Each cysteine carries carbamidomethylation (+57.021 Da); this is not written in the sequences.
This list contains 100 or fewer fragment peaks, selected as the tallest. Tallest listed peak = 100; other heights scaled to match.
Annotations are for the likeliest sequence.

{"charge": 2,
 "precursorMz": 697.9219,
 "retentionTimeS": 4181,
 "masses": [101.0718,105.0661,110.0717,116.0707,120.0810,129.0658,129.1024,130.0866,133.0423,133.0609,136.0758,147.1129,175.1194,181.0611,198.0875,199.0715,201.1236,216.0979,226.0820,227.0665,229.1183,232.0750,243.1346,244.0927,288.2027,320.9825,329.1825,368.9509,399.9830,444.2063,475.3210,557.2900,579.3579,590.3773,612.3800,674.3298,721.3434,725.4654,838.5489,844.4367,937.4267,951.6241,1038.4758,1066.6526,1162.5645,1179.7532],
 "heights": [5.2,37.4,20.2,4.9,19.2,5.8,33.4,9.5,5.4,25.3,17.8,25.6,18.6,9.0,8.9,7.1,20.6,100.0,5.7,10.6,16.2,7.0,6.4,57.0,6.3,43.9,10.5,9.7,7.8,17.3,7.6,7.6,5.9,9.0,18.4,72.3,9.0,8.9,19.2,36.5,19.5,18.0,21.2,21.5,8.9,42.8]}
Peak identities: y1 +K (147.1129); y4 +SLK (475.3210); y5 +H (612.3800); y6 +I (725.4654); y7 +I (838.5489); y8 +I (951.6241); y9 +D (1066.6526); y10 +L (1179.7532); y10++ (590.3773); b2 +SQ (216.0979); b3 +L (329.1825); b4 +D (444.2063); b5 +I (557.2900); y1-H2O (129.1024); y1-NH3 (130.0866); b2-H2O (198.0875); b2-NH3 (199.0715); imm Q (101.0718); imm H (110.0717)
Ranked matches: {"SQLDIIIHSLKK": 0.99}
Modifications: none
Elemental formula: C63H111N17O18
Calculated monoisotopic mass: 1393.8293 Da
Error: -0.0 ppm
Matched intensity: 43%
Bond coverage: 8 of 11
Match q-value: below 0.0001
Precursor neutral mass: 1393.829 Da
Stretches of unproven order: S1-Q2, S9-K11

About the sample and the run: The sample under study is from Homo sapiens. Protease: trypsin. The instrument in this experiment was Q Exactive.